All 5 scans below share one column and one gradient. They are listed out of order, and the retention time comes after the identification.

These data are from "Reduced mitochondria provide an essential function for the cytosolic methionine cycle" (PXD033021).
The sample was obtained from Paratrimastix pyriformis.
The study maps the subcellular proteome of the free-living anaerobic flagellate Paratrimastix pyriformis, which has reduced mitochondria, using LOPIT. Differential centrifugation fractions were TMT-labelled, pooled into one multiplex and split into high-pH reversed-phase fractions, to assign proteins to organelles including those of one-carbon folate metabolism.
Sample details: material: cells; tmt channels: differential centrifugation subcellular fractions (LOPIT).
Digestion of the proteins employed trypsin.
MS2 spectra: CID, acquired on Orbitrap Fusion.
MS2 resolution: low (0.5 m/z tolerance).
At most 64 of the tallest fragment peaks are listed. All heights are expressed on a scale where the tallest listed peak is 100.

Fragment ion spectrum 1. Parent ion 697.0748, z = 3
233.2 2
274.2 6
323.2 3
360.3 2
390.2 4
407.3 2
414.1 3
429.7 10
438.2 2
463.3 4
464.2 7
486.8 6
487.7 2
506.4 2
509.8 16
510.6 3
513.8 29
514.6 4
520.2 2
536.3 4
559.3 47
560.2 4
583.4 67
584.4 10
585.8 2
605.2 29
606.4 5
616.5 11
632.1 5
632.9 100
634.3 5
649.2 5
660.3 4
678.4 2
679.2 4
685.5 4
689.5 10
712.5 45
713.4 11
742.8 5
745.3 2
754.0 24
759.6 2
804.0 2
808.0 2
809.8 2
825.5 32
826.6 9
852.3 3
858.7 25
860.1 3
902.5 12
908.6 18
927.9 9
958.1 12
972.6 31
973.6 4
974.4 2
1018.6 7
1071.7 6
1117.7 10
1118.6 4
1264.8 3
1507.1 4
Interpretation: [TMT6plex]-LYVPGVC[Carbamidomethyl]VFLEPIVVR
Est. probability: 99%
Other possibilities: none in contention
What each peak is:
233.2 2 n/a
274.2 6 y2
323.2 3 n/a
360.3 2 n/a
390.2 4 n/a
407.3 2 n/a
414.1 3 n/a
429.7 10 b6^2+
438.2 2 n/a
463.3 4 n/a
464.2 7 n/a
486.8 6 y8^2+
487.7 2 n/a
506.4 2 b2
509.8 16 b7^2+
510.6 3 n/a
513.8 29 n/a
514.6 4 n/a
520.2 2 n/a
536.3 4 y9^2+
559.3 47 b8^2+
560.2 4 n/a
583.4 67 y5
584.4 10 y5 M+1
585.8 2 n/a
605.2 29 n/a
606.4 5 n/a
616.5 11 y10^2+
632.1 5 n/a
632.9 100 b9^2+
634.3 5 n/a
649.2 5 n/a
660.3 4 n/a
678.4 2 n/a
679.2 4 n/a
685.5 4 n/a
689.5 10 b10^2+
712.5 45 y6
713.4 11 y6 M+1
742.8 5 n/a
745.3 2 n/a
754.0 24 b11^2+
759.6 2 b5
804.0 2 n/a
808.0 2 n/a
809.8 2 n/a
825.5 32 y7
826.6 9 y7 M+1
852.3 3 n/a
858.7 25 b6 or b13^2+
860.1 3 n/a
902.5 12 n/a
908.6 18 b14^2+
927.9 9 n/a
958.1 12 b15^2+
972.6 31 y8
973.6 4 y8 M+1
974.4 2 n/a
1018.6 7 b7
1071.7 6 y9
1117.7 10 b8
1118.6 4 b8 M+1
1264.8 3 b9
1507.1 4 n/a
Elution time: 169.8 minutes

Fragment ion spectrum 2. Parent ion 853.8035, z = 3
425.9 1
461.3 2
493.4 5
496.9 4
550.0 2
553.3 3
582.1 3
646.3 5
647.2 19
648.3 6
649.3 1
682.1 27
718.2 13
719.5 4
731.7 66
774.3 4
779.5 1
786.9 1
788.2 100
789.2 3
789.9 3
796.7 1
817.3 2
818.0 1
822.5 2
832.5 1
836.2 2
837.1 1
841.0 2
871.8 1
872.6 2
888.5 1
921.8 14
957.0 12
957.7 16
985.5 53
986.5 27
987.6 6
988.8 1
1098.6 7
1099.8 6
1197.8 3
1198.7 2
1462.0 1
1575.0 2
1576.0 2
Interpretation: [TMT6plex]-LEHLQAALGEAVLPAVAPGSAC[Carbamidomethyl]R
Est. probability: 99%
Other possibilities: none in contention
What each peak is:
425.9 1 n/a
461.3 2 n/a
493.4 5 n/a
496.9 4 b7^2+
550.0 2 n/a
553.3 3 b8^2+
582.1 3 b9^2+
646.3 5 b10^2+
647.2 19 y6
648.3 6 y6 M+1
649.3 1 n/a
682.1 27 b11^2+
718.2 13 y7
719.5 4 n/a
731.7 66 b12^2+
774.3 4 n/a
779.5 1 n/a
786.9 1 n/a
788.2 100 b13^2+
789.2 3 n/a
789.9 3 n/a
796.7 1 n/a
817.3 2 y8
818.0 1 n/a
822.5 2 a5
832.5 1 n/a
836.2 2 n/a
837.1 1 n/a
841.0 2 n/a
871.8 1 n/a
872.6 2 n/a
888.5 1 n/a
921.8 14 b16^2+
957.0 12 b17^2+
957.7 16 n/a
985.5 53 y10
986.5 27 y10 M+1
987.6 6 n/a
988.8 1 n/a
1098.6 7 y11
1099.8 6 y11 M+1
1197.8 3 y12
1198.7 2 y12 M+1
1462.0 1 n/a
1575.0 2 b13
1576.0 2 b13 M+1
Elution time: 126.5 minutes

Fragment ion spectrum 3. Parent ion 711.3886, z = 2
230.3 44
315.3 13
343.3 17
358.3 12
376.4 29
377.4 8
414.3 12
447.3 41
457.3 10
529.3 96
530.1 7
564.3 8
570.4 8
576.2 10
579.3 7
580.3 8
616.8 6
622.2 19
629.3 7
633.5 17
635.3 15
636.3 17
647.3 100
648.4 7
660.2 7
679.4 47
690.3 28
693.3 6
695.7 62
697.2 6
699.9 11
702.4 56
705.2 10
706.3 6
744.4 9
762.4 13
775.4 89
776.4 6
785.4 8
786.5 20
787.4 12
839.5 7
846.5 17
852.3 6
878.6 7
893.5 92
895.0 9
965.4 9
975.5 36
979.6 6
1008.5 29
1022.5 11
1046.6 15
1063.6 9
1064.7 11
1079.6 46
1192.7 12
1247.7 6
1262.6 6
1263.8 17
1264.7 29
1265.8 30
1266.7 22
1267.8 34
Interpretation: [TMT6plex]-IADMDAEAK[TMT6plex]
Est. probability: 99%
Other possibilities: none in contention
What each peak is:
230.3 44 n/a
315.3 13 a1
343.3 17 b1
358.3 12 y1-H2O
376.4 29 y1
377.4 8 y1 M+1
414.3 12 b2
447.3 41 y2
457.3 10 n/a
529.3 96 b3
530.1 7 b3 M+1
564.3 8 n/a
570.4 8 n/a
576.2 10 y3
579.3 7 n/a
580.3 8 n/a
616.8 6 n/a
622.2 19 n/a
629.3 7 y4-H2O
633.5 17 n/a
635.3 15 n/a
636.3 17 n/a
647.3 100 y4
648.4 7 y4 M+1
660.2 7 b4
679.4 47 n/a
690.3 28 n/a
693.3 6 n/a
695.7 62 n/a
697.2 6 n/a
699.9 11 n/a
702.4 56 precursor-H2O^2+
705.2 10 n/a
706.3 6 n/a
744.4 9 y5-H2O
762.4 13 y5
775.4 89 b5
776.4 6 b5 M+1
785.4 8 n/a
786.5 20 n/a
787.4 12 n/a
839.5 7 n/a
846.5 17 b6
852.3 6 n/a
878.6 7 n/a
893.5 92 y6
895.0 9 n/a
965.4 9 n/a
975.5 36 b7
979.6 6 n/a
1008.5 29 y7
1022.5 11 n/a
1046.6 15 b8
1063.6 9 n/a
1064.7 11 n/a
1079.6 46 y8
1192.7 12 n/a
1247.7 6 n/a
1262.6 6 n/a
1263.8 17 n/a
1264.7 29 n/a
1265.8 30 n/a
1266.7 22 n/a
1267.8 34 n/a
Elution time: 81.0 minutes

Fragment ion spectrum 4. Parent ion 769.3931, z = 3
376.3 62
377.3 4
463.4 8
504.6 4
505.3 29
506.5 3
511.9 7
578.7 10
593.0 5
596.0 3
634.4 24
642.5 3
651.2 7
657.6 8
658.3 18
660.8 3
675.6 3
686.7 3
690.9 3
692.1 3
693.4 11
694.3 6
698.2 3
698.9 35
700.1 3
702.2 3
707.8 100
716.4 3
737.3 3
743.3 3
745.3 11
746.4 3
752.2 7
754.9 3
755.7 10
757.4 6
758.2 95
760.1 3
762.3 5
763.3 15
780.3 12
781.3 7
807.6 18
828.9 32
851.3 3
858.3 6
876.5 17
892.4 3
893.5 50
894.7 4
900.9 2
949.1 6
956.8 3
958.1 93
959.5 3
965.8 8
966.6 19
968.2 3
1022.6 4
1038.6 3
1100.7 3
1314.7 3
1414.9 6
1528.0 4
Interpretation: [TMT6plex]-FM[Oxidation]EIANAYEVLSDDSK[TMT6plex]
Est. probability: 99%
Other possibilities: none in contention
What each peak is:
376.3 62 y1
377.3 4 n/a
463.4 8 y2
504.6 4 n/a
505.3 29 n/a
506.5 3 n/a
511.9 7 n/a
578.7 10 n/a
593.0 5 n/a
596.0 3 n/a
634.4 24 n/a
642.5 3 n/a
651.2 7 n/a
657.6 8 b9^2+
658.3 18 n/a
660.8 3 n/a
675.6 3 n/a
686.7 3 n/a
690.9 3 n/a
692.1 3 n/a
693.4 11 y4
694.3 6 y4 M+1
698.2 3 n/a
698.9 35 n/a
700.1 3 n/a
702.2 3 n/a
707.8 100 b10^2+
716.4 3 n/a
737.3 3 n/a
743.3 3 n/a
745.3 11 n/a
746.4 3 n/a
752.2 7 n/a
754.9 3 n/a
755.7 10 n/a
757.4 6 n/a
758.2 95 n/a
760.1 3 n/a
762.3 5 n/a
763.3 15 n/a
780.3 12 y5
781.3 7 y5 M+1
807.6 18 b12^2+
828.9 32 n/a
851.3 3 n/a
858.3 6 n/a
876.5 17 y6-NH3
892.4 3 n/a
893.5 50 y6
894.7 4 y6 M+1
900.9 2 n/a
949.1 6 n/a
956.8 3 n/a
958.1 93 n/a
959.5 3 n/a
965.8 8 n/a
966.6 19 n/a
968.2 3 n/a
1022.6 4 b7
1038.6 3 n/a
1100.7 3 n/a
1314.7 3 b9
1414.9 6 n/a
1528.0 4 n/a
Elution time: 138.1 minutes

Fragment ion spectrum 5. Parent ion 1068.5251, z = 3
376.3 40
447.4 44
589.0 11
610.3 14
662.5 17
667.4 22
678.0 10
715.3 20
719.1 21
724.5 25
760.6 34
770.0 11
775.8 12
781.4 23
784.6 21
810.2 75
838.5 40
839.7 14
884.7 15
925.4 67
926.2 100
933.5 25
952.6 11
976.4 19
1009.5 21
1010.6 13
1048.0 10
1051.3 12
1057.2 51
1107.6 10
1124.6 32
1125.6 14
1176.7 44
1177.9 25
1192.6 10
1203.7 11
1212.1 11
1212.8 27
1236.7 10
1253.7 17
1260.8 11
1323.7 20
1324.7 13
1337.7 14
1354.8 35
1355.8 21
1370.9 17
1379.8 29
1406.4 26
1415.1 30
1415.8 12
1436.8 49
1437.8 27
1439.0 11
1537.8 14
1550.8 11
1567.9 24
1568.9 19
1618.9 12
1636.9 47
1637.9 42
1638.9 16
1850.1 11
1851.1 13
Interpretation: [TMT6plex]-DQIESMGGEFLTVNVTEDGNGGGGYAK[TMT6plex]
Est. probability: 99%
Other possibilities: none in contention
What each peak is:
376.3 40 y1
447.4 44 y2
589.0 11 b9^2+
610.3 14 y3
662.5 17 b10^2+
667.4 22 y4
678.0 10 y12^2+
715.3 20 b4
719.1 21 n/a
724.5 25 y5
760.6 34 n/a
770.0 11 n/a
775.8 12 n/a
781.4 23 y6
784.6 21 y14^2+
810.2 75 b13-H2O^2+
838.5 40 y7
839.7 14 n/a
884.7 15 y16^2+
925.4 67 b15^2+
926.2 100 n/a
933.5 25 b6
952.6 11 y8
976.4 19 b16^2+
1009.5 21 y9
1010.6 13 y9 M+1
1048.0 10 n/a
1051.3 12 n/a
1057.2 51 n/a
1107.6 10 y20^2+
1124.6 32 y10
1125.6 14 y10 M+1
1176.7 44 b9
1177.9 25 n/a
1192.6 10 y22-H2O^2+
1203.7 11 n/a
1212.1 11 b21^2+
1212.8 27 n/a
1236.7 10 n/a
1253.7 17 y11
1260.8 11 n/a
1323.7 20 b10
1324.7 13 b10 M+1
1337.7 14 y12-NH3
1354.8 35 y12
1355.8 21 y12 M+1
1370.9 17 n/a
1379.8 29 n/a
1406.4 26 n/a
1415.1 30 b26^2+
1415.8 12 n/a
1436.8 49 b11
1437.8 27 b11 M+1
1439.0 11 n/a
1537.8 14 b12
1550.8 11 y14-NH3
1567.9 24 y14
1568.9 19 y14 M+1
1618.9 12 b13-H2O
1636.9 47 b13
1637.9 42 b13 M+1
1638.9 16 n/a
1850.1 11 n/a
1851.1 13 n/a
Elution time: 132.2 minutes